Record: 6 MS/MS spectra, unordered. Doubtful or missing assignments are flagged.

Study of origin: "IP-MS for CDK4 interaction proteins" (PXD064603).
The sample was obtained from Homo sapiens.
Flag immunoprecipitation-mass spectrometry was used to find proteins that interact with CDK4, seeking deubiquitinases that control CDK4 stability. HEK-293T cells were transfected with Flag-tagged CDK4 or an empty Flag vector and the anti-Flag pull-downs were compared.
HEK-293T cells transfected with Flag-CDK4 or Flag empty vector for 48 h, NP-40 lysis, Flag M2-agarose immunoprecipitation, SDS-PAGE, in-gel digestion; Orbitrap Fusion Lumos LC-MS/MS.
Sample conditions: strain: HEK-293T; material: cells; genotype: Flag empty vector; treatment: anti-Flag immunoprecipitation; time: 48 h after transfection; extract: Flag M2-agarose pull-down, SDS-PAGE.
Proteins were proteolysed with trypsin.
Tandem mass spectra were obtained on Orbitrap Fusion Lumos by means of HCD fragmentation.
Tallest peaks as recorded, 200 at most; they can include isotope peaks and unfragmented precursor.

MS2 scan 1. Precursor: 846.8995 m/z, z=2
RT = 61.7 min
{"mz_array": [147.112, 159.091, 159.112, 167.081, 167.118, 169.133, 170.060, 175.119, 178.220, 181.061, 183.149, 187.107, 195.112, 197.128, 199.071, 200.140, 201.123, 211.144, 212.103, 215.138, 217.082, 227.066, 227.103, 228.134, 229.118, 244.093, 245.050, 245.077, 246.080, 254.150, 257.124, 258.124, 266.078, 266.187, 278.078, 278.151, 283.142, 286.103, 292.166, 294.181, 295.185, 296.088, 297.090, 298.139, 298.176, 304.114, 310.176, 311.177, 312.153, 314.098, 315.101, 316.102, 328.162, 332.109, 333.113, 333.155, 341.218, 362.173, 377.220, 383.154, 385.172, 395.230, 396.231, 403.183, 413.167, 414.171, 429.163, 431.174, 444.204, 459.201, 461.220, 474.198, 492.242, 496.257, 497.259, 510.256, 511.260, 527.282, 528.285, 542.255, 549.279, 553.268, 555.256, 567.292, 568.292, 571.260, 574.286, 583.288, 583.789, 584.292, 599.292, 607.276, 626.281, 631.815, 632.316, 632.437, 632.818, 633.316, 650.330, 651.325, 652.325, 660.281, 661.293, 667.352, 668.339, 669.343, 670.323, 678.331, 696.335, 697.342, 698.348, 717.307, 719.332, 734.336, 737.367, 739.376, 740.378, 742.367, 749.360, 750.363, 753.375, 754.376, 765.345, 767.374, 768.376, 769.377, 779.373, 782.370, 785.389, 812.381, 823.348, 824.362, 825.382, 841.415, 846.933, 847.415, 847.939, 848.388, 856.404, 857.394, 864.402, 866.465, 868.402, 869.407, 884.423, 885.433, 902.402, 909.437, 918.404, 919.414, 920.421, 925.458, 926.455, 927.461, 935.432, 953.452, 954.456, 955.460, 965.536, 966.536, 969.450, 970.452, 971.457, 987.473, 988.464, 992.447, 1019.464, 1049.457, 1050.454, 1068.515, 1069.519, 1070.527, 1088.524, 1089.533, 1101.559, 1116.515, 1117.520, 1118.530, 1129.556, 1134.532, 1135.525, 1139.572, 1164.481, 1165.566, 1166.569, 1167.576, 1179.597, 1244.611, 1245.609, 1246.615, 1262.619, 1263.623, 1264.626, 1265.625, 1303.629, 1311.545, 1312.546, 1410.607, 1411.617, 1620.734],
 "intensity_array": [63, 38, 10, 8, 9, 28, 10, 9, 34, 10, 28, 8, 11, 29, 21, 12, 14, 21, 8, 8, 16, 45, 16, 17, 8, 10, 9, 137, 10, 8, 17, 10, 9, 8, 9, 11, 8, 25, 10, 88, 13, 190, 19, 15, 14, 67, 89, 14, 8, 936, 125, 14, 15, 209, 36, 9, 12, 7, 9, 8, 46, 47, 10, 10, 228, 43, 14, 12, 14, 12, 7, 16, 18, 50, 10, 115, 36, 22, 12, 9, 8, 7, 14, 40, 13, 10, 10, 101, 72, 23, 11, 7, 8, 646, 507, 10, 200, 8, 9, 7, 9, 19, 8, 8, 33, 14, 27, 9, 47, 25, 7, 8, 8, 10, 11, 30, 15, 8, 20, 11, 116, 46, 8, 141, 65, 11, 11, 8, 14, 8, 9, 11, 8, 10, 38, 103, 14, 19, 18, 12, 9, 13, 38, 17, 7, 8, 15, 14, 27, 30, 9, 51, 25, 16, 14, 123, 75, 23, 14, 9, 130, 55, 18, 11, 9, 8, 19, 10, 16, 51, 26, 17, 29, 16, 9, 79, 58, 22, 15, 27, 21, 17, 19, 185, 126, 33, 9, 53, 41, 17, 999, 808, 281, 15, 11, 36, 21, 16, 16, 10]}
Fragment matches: 147.112 y1 +K; 310.176 y2 +Y; 496.257 y3 +W; 567.292 y4 +A; 753.375 y5 +W; 868.402 y6 +D; 969.450 y7 +T; 1068.515 y8 +V; 1165.566 y9 +P; 583.288 y9²⁺; 1262.619 y10 +P; 631.815 y10²⁺; 245.077 b2 +(+27.99)-SE; 332.109 b3 +S; 431.174 b4 +V; 292.166 y2-H2O; 549.279 y4-H2O; 574.286 y9-H2O²⁺; 1244.611 y10-H2O; 227.066 b2-H2O; 314.098 b3-H2O; 413.167 b4-H2O; 607.276 b6-H2O; 217.082 a2; 304.114 a3; 403.183 a4; 159.112 internal-SV-CO; 167.118 internal-PP-CO; 169.133 internal-VP-CO; 187.107 internal-SV; 195.112 internal-PP; 197.128 internal-VP; 201.123 internal-VT; 258.124 internal-WA; 294.181 internal-VPP; 298.176 internal-PVT; 395.230 internal-PPVT; 444.204 internal-WAW; 474.198 internal-TDWA; 510.256 internal-PPVTD; 670.323 internal-PVTDWA; 696.335 internal-PPVTDW; 159.091 immonium W; 246.080 b2 isotope; 295.185 internal-VPP isotope; 311.177 y2 isotope; 315.101 b3-H2O isotope; 316.102 b3-H2O 2nd isotope; 333.113 b3 isotope; 396.231 internal-PPVT isotope; 414.171 b4-H2O isotope; 497.259 y3 isotope; 511.260 internal-PPVTD isotope; 568.292 y4 isotope; 583.789 y9²⁺ isotope; 584.292 y9²⁺ 2nd isotope; 632.316 y10²⁺ isotope; 632.818 y10²⁺ 2nd isotope; 633.316 y10²⁺ 3rd isotope; 697.342 internal-PPVTDW isotope; 698.348 internal-PPVTDW 2nd isotope; 754.376 y5 isotope; 869.407 y6 isotope; 970.452 y7 isotope; 971.457 y7 2nd isotope; 1069.519 y8 isotope; 1070.527 y8 2nd isotope; 1166.569 y9 isotope; 1167.576 y9 2nd isotope; 1245.609 y10-H2O isotope; 1246.615 y10-H2O 2nd isotope; 1263.623 y10 isotope; 1264.626 y10 2nd isotope; 1265.625 y10 3rd isotope
What it could be:
1. (+27.99)-SESVPPVTDWAWYK 0.85
2. S(+27.99)ESVPPVTDWAWYK 0.05
The peaks do not settle the modification site.
Chemical formula: C80H109N17O24 | Mass error: +0.8 ppm | From protein: Basigin (BSG, P35613) | Species: Homo sapiens | Residues the ladder does not order: S1-E2

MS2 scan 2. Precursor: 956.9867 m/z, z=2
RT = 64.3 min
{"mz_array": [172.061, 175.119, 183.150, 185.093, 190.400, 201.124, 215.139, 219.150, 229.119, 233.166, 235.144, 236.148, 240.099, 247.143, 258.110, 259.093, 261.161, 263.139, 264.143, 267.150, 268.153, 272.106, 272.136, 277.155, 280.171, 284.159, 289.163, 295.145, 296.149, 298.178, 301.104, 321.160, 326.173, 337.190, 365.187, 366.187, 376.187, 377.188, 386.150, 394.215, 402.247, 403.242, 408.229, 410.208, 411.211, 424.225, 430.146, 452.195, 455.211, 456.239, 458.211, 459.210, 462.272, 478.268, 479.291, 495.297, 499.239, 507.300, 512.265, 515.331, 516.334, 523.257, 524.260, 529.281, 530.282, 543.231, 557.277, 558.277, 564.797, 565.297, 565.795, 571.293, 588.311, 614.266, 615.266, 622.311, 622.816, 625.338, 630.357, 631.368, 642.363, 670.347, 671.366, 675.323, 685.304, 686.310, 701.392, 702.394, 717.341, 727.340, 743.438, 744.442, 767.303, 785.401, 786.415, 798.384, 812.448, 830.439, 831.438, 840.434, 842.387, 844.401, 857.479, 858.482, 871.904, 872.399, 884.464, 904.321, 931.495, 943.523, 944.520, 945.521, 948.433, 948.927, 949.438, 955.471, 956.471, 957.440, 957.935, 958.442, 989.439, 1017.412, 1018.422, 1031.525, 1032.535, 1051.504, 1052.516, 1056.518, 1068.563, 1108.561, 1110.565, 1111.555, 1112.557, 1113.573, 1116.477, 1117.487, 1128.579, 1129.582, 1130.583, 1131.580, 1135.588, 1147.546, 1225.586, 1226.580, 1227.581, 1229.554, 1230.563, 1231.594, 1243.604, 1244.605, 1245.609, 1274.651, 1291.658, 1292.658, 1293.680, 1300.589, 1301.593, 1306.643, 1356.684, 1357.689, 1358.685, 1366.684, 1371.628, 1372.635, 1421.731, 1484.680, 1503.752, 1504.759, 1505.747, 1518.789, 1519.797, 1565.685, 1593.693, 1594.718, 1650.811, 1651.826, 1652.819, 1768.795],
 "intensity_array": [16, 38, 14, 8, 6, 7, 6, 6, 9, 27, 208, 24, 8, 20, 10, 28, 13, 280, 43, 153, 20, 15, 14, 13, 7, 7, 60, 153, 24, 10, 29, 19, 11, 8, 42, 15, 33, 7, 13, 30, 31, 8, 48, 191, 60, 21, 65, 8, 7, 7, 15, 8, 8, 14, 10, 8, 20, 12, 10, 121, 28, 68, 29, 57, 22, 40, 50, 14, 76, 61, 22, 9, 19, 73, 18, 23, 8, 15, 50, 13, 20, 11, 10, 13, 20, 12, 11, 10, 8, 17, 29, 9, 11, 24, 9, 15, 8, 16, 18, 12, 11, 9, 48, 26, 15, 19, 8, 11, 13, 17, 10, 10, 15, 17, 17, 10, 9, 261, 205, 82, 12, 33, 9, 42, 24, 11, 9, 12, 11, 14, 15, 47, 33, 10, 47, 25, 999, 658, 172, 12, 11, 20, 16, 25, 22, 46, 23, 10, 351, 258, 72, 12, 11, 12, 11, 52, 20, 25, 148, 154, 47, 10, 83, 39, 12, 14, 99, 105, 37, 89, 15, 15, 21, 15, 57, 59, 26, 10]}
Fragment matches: 175.119 y1 +R; 289.163 y2 +N; 402.247 y3 +I; 515.331 y4 +L; 630.357 y5 +D; 743.438 y6 +L; 857.479 y7 +N; 1031.525 y8 +C(+71.04); 1128.579 y9 +P; 564.797 y9²⁺; 1243.604 y10 +D; 622.311 y10²⁺; 1356.684 y11 +L; 1503.752 y12 +F; 1650.811 y13 +F; 263.139 b2 +YV; 410.208 b3 +F; 557.277 b4 +F; 670.347 b5 +L; 785.401 b6 +D; 272.136 y2-NH3; 1110.565 y9-H2O; 1111.555 y9-NH3; 1225.586 y10-H2O; 1226.580 y10-NH3; 235.144 a2; 529.281 a4; 642.363 a5; 201.124 internal-LD-CO; 219.150 internal-VF-CO; 229.119 internal-LD; 233.166 internal-FL-CO; 247.143 internal-VF; 261.161 internal-FL; 267.150 internal-FF-CO; 272.106 internal-PC(+71.04); 295.145 internal-FF; 326.173 internal-LDP; 376.187 internal-FLD; 386.150 internal-PC(+71.04)N; 394.215 internal-VFF; 408.229 internal-FFL; 507.300 internal-VFFL; 523.257 internal-FFLD; 727.340 internal-PC(+71.04)NLDL; 236.148 a2 isotope; 264.143 b2 isotope; 268.153 internal-FF-CO isotope; 296.149 internal-FF isotope; 377.188 internal-FLD isotope; 411.211 b3 isotope; 516.334 y4 isotope; 524.260 internal-FFLD isotope; 530.282 a4 isotope; 558.277 b4 isotope; 565.297 y9²⁺ isotope; 565.795 y9²⁺ 2nd isotope; 622.816 y10²⁺ isotope; 744.442 y6 isotope; 858.482 y7 isotope; 1032.535 y8 isotope; 1112.557 y9-NH3 isotope; 1129.582 y9 isotope; 1130.583 y9 2nd isotope; 1131.580 y9 3rd isotope; 1227.581 y10-NH3 isotope; 1244.605 y10 isotope; 1245.609 y10 2nd isotope; 1357.689 y11 isotope; 1358.685 y11 2nd isotope; 1504.759 y12 isotope; 1651.826 y13 isotope; 1652.819 y13 2nd isotope
What it could be:
1. YVFFLDPC(+71.04)NLDLINR 0.90
Chemical formula: C89H133N21O24S | Mass error: +1.9 ppm | From protein: Choline transporter-like protein 1 (SLC44A1, Q8WWI5) | Species: Homo sapiens | Residues the ladder does not order: Y1-V2

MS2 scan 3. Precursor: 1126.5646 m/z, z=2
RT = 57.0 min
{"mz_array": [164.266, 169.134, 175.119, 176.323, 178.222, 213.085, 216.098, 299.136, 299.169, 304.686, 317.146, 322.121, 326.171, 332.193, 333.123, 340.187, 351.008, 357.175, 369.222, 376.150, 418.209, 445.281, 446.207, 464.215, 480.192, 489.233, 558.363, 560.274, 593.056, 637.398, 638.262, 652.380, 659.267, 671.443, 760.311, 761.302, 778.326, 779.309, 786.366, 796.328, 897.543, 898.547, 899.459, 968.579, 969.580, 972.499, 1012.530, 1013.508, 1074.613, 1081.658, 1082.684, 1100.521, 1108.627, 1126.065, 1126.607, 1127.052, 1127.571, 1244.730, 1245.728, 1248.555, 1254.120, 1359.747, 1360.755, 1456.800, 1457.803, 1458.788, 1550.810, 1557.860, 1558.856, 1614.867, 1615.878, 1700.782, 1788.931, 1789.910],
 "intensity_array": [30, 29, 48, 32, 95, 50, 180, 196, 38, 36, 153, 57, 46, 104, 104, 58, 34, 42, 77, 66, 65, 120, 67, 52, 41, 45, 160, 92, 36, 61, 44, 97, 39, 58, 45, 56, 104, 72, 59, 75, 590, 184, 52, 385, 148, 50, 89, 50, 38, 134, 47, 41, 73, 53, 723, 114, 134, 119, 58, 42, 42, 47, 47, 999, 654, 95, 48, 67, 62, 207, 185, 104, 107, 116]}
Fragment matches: 332.193 y3 +GQK; 445.281 y4 +L; 558.363 y5 +L; 671.443 y6 +I; 897.543 y8 +PE; 968.579 y9 +A; 1081.658 y10 +I; 1244.730 y11 +Y; 1359.747 y12 +D; 1456.800 y13 +P; 1557.860 y14 +T; 1614.867 y15 +G; 1788.931 y16 +C(+71.04); 216.098 b2 +TN; 317.146 b3 +T; 464.215 b4 +F; 638.262 b5 +C(+71.04); 796.328 b7 +GT; 299.136 b3-H2O; 446.207 b4-H2O; 778.326 b7-H2O; 779.309 b7-NH3; 213.085 internal-PD; 322.121 internal-FC(+71.04); 333.123 internal-C(+71.04)GT; 340.187 internal-PEI; 376.150 internal-PDY; 480.192 internal-TFC(+71.04)G; 489.233 internal-PDYI; 560.274 internal-PDYIA; 898.547 y8 isotope; 969.580 y9 isotope; 1245.728 y11 isotope; 1360.755 y12 isotope; 1457.803 y13 isotope; 1558.856 y14 isotope; 1615.878 y15 isotope
What it could be:
1. TNTFC(+71.04)GTPDYIAPEILLGQK 0.90
Chemical formula: C101H158N24O32S | Mass error: -2.1 ppm | From protein: Protein kinase C theta type (PRKCQ, Q04759) | Species: Homo sapiens | Residues the ladder does not order: T1-N2, P13-E14, G18-K20

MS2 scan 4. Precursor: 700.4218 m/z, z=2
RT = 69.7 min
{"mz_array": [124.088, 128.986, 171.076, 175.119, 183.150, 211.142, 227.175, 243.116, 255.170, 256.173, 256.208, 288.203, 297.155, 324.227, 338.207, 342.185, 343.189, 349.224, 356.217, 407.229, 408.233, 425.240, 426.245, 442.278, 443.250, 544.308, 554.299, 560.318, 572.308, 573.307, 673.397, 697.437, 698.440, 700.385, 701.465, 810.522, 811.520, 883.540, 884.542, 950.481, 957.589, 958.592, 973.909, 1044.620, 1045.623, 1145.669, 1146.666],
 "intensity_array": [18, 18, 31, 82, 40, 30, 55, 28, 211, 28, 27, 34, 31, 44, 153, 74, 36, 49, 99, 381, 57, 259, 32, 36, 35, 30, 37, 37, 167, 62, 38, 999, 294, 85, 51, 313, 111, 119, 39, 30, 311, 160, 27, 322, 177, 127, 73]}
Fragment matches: 175.119 y1 +R; 288.203 y2 +L; 697.437 y6; 349.224 y6²⁺; 810.522 y7 +L; 957.589 y8 +F; 1044.620 y9 +S; 1145.669 y10 +T; 255.170 b2 +(+27.99)-LL; 356.217 b3 +T; 443.250 b4 +S; 338.207 b3-H2O; 425.240 b4-H2O; 572.308 b5-H2O; 227.175 a2; 183.150 internal-LP-CO; 211.142 internal-LP; 297.155 internal-PAQ; 256.173 b2 isotope; 426.245 b4-H2O isotope; 573.307 b5-H2O isotope; 698.440 y6 isotope; 811.520 y7 isotope; 958.592 y8 isotope; 1045.623 y9 isotope; 1146.666 y10 isotope
What it could be:
1. (+27.99)-LLTSFLPAQLLR 0.85
2. anything else 0.15
Chemical formula: C66H110N16O17 | Mass error: +4.0 ppm | From protein: Amino acid transporter heavy chain SLC3A2 (SLC3A2, P08195) | Species: Homo sapiens | Residues the ladder does not order: L1-L2, P7-L10

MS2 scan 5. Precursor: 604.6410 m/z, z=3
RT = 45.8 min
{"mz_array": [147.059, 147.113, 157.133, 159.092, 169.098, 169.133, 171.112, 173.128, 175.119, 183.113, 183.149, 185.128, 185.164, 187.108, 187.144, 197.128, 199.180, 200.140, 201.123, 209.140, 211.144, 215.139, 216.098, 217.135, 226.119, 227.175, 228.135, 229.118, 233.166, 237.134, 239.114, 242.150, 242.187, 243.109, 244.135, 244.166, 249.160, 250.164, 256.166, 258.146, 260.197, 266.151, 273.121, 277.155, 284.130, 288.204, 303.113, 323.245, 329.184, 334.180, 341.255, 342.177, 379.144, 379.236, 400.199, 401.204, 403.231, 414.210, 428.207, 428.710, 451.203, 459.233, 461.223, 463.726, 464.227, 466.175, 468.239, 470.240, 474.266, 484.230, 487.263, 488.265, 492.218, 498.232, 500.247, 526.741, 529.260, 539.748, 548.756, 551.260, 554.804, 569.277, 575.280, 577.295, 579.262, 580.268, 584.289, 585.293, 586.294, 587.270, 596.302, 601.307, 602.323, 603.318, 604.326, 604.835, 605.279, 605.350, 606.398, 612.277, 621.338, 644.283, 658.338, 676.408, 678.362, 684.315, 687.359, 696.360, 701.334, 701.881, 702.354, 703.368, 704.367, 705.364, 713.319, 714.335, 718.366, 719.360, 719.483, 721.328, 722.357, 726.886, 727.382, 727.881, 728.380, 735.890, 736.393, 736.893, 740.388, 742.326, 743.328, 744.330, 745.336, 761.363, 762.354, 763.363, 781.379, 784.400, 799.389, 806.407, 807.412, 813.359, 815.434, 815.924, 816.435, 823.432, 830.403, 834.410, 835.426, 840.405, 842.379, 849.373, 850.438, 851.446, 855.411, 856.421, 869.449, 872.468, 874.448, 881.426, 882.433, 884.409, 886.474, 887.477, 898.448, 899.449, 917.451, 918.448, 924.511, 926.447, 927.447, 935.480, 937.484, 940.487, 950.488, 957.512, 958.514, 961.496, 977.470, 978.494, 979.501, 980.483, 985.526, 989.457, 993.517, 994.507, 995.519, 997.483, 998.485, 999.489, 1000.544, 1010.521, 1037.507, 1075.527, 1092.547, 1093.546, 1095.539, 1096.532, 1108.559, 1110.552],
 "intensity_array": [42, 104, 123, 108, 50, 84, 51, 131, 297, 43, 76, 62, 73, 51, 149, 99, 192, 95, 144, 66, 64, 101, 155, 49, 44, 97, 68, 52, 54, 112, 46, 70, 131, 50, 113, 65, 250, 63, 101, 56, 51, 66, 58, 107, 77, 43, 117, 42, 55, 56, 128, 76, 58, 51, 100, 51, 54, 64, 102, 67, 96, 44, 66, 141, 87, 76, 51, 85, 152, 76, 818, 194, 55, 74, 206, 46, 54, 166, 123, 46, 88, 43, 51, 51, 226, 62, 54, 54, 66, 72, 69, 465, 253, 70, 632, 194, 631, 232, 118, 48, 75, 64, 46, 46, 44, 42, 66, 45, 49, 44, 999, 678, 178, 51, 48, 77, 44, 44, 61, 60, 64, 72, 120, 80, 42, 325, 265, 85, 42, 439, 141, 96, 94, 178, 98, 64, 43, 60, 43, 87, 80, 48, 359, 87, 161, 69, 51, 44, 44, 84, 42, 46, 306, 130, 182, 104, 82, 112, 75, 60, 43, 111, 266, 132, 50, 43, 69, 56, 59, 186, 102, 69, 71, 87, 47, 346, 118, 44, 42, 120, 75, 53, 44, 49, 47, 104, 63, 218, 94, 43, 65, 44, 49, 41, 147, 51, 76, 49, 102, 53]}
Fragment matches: 175.119 y1 +R; 487.263 y4 +PSQ; 244.135 y4²⁺; 601.307 y5 +N; 702.354 y6 +T; 815.434 y7 +I; 886.474 y8 +A; 957.512 y9 +A; 451.203 b3 +(+43.01)-YIM; 579.262 b4 +Q; 742.326 b5 +Y; 855.411 b6 +I; 926.447 b7 +A; 997.483 b8 +A; 470.240 y4-NH3; 869.449 y8-NH3; 940.487 y9-NH3; 1092.547 b9-H2O; 898.448 a7; 256.166 internal-IAA; 329.184 internal-ITN; 488.265 y4 isotope; 580.268 b4 isotope; 743.328 b5 isotope; 744.330 b5 2nd isotope; 745.336 b5 3rd isotope; 816.435 y7 isotope; 856.421 b6 isotope; 887.477 y8 isotope; 899.449 a7 isotope; 927.447 b7 isotope; 958.514 y9 isotope; 998.485 b8 isotope; 999.489 b8 2nd isotope; 1093.546 b9-H2O isotope
What it could be:
1. (+43.01)-YIMQYIAAITNPSQR 0.35
2. anything else 0.65

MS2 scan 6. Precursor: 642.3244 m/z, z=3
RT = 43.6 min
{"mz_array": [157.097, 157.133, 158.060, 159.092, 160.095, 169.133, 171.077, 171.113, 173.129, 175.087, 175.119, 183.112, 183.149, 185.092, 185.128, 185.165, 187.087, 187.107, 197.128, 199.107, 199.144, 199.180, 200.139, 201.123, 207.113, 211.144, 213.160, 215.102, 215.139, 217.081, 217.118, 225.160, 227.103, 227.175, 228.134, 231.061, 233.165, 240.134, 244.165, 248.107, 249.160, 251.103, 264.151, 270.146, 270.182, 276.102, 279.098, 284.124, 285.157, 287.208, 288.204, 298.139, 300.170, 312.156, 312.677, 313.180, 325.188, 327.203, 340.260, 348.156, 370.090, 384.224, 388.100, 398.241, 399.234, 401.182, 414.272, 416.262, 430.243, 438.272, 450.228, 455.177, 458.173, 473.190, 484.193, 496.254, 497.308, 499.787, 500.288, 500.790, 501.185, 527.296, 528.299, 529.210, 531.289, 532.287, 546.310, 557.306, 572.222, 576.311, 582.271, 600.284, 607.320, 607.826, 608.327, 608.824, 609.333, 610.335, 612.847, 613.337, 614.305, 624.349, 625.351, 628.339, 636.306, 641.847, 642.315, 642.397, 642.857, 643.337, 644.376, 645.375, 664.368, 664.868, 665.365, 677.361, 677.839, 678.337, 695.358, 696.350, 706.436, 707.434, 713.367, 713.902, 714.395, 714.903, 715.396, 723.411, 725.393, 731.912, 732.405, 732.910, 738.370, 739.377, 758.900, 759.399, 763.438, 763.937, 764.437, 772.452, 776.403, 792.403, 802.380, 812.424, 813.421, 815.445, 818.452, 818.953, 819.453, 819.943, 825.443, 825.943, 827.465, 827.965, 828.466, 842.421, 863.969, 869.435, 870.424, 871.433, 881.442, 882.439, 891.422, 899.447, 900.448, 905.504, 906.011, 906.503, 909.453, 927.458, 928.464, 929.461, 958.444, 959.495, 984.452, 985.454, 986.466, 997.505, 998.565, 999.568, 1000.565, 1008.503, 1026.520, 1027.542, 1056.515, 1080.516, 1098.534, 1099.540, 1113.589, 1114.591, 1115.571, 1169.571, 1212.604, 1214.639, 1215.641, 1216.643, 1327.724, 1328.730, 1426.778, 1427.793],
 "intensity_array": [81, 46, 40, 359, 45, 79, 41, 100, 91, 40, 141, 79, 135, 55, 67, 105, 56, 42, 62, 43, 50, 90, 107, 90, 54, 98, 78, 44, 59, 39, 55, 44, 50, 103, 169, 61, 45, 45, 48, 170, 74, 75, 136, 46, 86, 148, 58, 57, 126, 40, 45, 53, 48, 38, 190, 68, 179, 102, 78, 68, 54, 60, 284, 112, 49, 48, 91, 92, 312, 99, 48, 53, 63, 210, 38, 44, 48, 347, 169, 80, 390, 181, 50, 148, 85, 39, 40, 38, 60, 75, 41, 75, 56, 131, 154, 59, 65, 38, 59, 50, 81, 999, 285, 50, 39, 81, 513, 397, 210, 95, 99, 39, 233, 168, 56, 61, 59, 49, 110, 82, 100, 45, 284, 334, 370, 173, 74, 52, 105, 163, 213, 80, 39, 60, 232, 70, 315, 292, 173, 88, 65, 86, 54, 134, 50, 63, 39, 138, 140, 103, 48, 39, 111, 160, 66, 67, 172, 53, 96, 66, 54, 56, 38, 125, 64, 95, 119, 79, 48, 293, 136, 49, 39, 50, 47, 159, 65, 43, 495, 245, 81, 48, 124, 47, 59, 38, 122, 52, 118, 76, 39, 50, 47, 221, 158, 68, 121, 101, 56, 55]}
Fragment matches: 175.119 y1 +R; 430.243 y4 +PGT; 527.296 y5 +P; 264.151 y5²⁺; 624.349 y6 +P; 312.677 y6²⁺; 725.393 y7 +T; 812.424 y8 +S; 927.458 y9 +D; 1026.520 y10 +V; 1212.604 y11 +W; 825.443 y15²⁺; 276.102 b2 +TC(+71.04); 600.284 b5 +PVQ; 713.367 b6 +L; 899.447 b7 +W; 207.113 y4-NH3²⁺; 607.320 y6-NH3; 909.453 y9-H2O; 1008.503 y10-H2O; 582.271 b5-H2O; 695.358 b6-H2O; 881.442 b7-H2O; 248.107 a2; 325.188 internal-PVQ; 401.182 internal-WVD; 438.272 internal-PVQL; 159.092 immonium W; 160.095 immonium W isotope; 313.180 y6²⁺ isotope; 528.299 y5 isotope; 625.351 y6 isotope; 813.421 y8 isotope; 825.943 y15²⁺ isotope; 882.439 b7-H2O isotope; 900.448 b7 isotope; 928.464 y9 isotope; 929.461 y9 2nd isotope
What it could be:
1. TC(+71.04)PVQLWVDSTPPPGTR 0.75
2. anything else 0.25